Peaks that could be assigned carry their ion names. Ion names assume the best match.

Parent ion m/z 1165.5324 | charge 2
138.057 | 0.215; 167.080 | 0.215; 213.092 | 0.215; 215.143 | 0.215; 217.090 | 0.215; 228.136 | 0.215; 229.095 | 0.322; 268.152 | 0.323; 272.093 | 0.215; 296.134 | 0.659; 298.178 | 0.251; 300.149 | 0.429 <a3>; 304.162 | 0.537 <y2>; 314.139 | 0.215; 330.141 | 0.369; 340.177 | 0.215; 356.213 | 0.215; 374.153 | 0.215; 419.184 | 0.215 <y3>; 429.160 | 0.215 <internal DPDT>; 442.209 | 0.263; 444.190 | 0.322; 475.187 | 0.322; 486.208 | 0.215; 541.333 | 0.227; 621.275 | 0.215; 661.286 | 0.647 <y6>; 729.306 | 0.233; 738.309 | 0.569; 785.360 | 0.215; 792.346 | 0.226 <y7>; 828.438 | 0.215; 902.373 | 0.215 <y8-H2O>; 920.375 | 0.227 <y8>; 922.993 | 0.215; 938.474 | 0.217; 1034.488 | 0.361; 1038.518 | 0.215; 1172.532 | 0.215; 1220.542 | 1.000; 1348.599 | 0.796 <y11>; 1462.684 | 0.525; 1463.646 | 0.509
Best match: (ac)-ADVDPDTLLEWLQMGQGDER (90%)
Mods: acetylation on the N-terminus
Chemical formula: C99H152N26O37S
Monoisotopic mass: 2329.0532 Da
Precursor mass error: -1.3 ppm
Explained intensity: 25%
Cleavages seen: 6 of 19
Protein: E3 ubiquitin-protein ligase HECTD1 (HECTD1, Q9ULT8)
Observed mass: 2329.050 Da
Order taken from the database: A1-L9, E10-L12, G15-G17, E19-R20

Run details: The sample originates from Homo sapiens. Tryptic peptides from 4 µg cell lysate, injected onto 2 m monolithic silica C18 capillary column (100 µm i.d.), 8 h gradient at 500 nL/min, TripleTOF 5600. Sample conditions: material: induced pluripotent stem cells; strain: 32R1-P32. The peptides come from proteins digested with trypsin. Mass spectrometer used: TripleTOF 5600.